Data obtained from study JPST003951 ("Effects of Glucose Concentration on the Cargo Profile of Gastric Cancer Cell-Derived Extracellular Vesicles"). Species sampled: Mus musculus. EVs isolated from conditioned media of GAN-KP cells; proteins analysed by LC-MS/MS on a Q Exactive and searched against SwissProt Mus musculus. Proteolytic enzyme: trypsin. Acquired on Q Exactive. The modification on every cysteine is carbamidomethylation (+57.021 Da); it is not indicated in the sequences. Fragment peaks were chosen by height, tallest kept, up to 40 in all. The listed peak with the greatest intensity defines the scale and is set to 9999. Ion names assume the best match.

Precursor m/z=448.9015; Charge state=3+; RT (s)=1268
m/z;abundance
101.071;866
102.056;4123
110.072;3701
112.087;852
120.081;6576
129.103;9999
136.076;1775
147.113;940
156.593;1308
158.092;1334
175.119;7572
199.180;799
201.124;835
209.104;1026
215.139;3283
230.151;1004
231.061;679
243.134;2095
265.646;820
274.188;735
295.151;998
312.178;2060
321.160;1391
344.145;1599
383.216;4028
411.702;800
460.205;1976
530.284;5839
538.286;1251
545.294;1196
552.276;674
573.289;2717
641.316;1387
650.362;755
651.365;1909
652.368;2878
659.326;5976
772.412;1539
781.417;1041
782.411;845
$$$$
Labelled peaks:
175.119 → y1 +R
312.178 → y2 +H
156.593 → y2^2
383.216 → y3 +A
530.284 → y4 +F
265.646 → y4^2
659.326 → y5 +E
772.412 → y6 +I
230.151 → b2 +TK
460.205 → b4 +DD
573.289 → b5 +I
158.092 → y1-NH3
295.151 → y2-NH3
641.316 → y5-H2O
321.160 → y5-H2O^2
545.294 → a5
209.104 → internal AH
215.139 → internal IE-CO
231.061 → internal DD
243.134 → internal IE
344.145 → internal DDI
102.056 → Imm-E
110.072 → Imm-H
112.087 → Imm-R-NH3
120.081 → Imm-F
Possible peptides:
1. TKDDIIEFAHR	99%
PTMs: none; Monoisotopic mass: 1343.6834 Da; Intensity explained: 71%; Bond coverage: 8 of 10; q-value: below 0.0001; Protein: Protein disulfide-isomerase TMX3 (Tmx3, Q8BXZ1); Protein positions: 121-131; Observed mass: 1343.683 Da